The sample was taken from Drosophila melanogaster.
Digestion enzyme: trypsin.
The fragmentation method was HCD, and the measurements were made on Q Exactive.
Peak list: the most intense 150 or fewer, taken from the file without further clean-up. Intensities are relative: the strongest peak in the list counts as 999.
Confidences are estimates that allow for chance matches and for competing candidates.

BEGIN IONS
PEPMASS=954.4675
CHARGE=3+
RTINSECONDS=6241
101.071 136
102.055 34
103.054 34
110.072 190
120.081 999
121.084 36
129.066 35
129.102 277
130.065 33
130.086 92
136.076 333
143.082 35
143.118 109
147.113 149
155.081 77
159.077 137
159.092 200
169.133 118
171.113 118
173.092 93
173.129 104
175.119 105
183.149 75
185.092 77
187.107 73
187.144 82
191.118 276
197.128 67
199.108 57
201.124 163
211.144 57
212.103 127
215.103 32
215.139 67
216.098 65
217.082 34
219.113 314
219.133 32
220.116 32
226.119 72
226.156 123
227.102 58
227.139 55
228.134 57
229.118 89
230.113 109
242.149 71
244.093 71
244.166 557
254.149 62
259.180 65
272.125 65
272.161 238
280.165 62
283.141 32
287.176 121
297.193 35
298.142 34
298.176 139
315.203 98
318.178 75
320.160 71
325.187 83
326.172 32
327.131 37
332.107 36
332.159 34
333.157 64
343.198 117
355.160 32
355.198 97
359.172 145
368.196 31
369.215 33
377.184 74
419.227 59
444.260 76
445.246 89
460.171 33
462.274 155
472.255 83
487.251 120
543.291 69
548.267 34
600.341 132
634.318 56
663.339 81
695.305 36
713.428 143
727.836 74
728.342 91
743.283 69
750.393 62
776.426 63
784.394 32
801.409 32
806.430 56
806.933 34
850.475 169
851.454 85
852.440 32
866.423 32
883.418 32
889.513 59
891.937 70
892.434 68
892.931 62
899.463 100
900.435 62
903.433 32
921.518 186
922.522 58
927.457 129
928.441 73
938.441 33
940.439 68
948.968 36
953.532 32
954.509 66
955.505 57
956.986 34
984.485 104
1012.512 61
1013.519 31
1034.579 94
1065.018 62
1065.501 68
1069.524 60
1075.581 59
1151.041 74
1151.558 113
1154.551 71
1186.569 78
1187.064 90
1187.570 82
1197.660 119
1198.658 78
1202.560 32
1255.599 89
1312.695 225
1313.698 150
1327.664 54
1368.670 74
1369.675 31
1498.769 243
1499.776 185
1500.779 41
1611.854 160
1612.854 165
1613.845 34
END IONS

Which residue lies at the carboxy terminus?
That is lysine (K).

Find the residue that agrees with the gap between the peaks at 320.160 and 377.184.
The gap equals 57.024 and corresponds to glycine (G), which has a residue mass of 57.021.

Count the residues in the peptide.
26 residues in total.

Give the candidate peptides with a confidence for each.
FATGLAGDTDDSVLWDYLAHLLNEPK
Confidence: confident
Alternative assignments: none found

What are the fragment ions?
147.11 y1, 244.17 y2, 187.11 y3^2, 487.25 y4, 600.34 y5, 713.43 y6, 850.48 y7, 921.52 y8, 1197.66 y10, 1312.70 y11, 1498.77 y12, 1611.85 y13, 806.43 y13^2, 956.99 y16^2, 1065.02 y18^2, 1151.04 y20^2, 1186.57 y21^2, 219.11 b2, 320.16 b3, 377.18 b4, 129.10 y1-H2O, 130.09 y1-NH3, 226.16 y2-H2O, 227.14 y2-NH3, 355.20 y3-H2O, 359.17 b4-H2O, 472.26 b5-H2O, 543.29 b6-H2O, 191.12 a2, 101.07 AG-CO internal, 129.07 AG internal, 143.12 GL-CO internal, 155.08 AT-H2O internal, 159.08 TG internal, 171.11 GL internal, 173.09 AT internal, 199.11 EP-CO internal, 212.10 ATG-H2O internal, 216.10 NE-CO internal, 217.08 DT internal, 227.10 EP internal, 228.13 LN internal, 230.11 ATG internal, 242.15 GLA internal, 244.09 NE internal, 254.15 TGL-H2O internal, 272.16 TGL internal, 332.11 DTD internal, 343.20 ATGL internal, 102.06 Imm-E, 110.07 Imm-H, 120.08 Imm-F, 136.08 Imm-Y, 159.09 Imm-W, 121.08 Imm-F 13C, 220.12 b2 13C, 806.93 y13^2 13C, 922.52 y8 13C, 1187.06 y21^2 13C, 1187.57 y21^2 13C2, 1198.66 y10 13C, 1313.70 y11 13C, 1499.78 y12 13C, 1500.78 y12 13C2, 1612.85 y13 13C, 1613.85 y13 13C2

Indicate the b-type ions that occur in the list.
b2, b3 and b4.

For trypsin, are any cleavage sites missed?
Missed cleavages: none.

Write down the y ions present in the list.
y1, y2, y3, y4, y5, y6, y7, y8, y10, y11, y12, y13, y16, y18, y20 and y21.